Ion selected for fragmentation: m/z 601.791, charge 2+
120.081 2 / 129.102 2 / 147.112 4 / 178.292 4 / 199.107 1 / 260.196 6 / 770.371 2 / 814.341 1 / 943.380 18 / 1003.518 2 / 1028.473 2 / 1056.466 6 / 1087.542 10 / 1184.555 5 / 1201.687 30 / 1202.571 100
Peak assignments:
* 147.112 = y_1 +K
* 260.196 = y_2 +L
* 770.371 = y_6
* 1087.542 = y_9 +GFI
* 814.341 = b_7
* 943.380 = b_8 +E
* 1056.466 = b_9 +L
* 129.102 = y_1-H2O
* 1028.473 = a_9
* 1202.571 = precursor
* 120.081 = imm(F)
Rank 1: DGFIDLMELK with a sodium ion in place of a proton (+21.982 Da) (unlocalised) [0.90]

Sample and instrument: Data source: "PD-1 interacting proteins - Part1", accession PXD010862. The sample analysed here came from Mus musculus. Sample conditions: material: CD4+ effector T cells; extract: Strep-Tactin affinity purification of PD-1 complexes. The proteins underwent trypsin digestion. Instrument used: Orbitrap Fusion Lumos. Fragment m/z values are singly charged equivalents where a charge could be assigned, and as recorded otherwise.